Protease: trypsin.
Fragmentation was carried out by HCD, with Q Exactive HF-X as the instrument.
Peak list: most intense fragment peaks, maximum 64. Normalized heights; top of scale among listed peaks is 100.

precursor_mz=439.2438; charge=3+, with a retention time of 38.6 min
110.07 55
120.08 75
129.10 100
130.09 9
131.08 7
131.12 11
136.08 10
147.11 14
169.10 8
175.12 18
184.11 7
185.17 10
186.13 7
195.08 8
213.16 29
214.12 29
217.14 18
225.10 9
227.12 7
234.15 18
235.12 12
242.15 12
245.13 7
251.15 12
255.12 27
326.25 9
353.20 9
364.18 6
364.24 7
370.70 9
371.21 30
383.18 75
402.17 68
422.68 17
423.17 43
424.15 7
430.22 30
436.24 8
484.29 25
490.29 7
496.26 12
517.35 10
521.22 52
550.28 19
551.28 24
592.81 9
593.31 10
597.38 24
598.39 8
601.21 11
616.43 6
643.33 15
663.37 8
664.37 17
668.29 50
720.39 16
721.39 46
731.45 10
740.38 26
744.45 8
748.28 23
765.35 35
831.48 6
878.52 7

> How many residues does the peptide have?
Peptide length = 11 residues.

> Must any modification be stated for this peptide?
Modifications to report: none.

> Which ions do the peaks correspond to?
147.11: y1 +K, 234.15: y2 +S, 371.21: y3 +H, 484.29: y4 +L, 597.38: y5 +L, 744.45: y6 +F, 831.48: y7 +S, 242.15: b2 +IQ, 129.10: y1-H2O, 130.09: y1-NH3, 353.20: y3-H2O, 592.81: y10-H2O++, 593.31: y10-NH3++, 364.24: int(LLH), 110.07: imm. H, 120.08: imm. F

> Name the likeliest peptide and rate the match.
IQENSFLLHSK
Assignment confidence: confident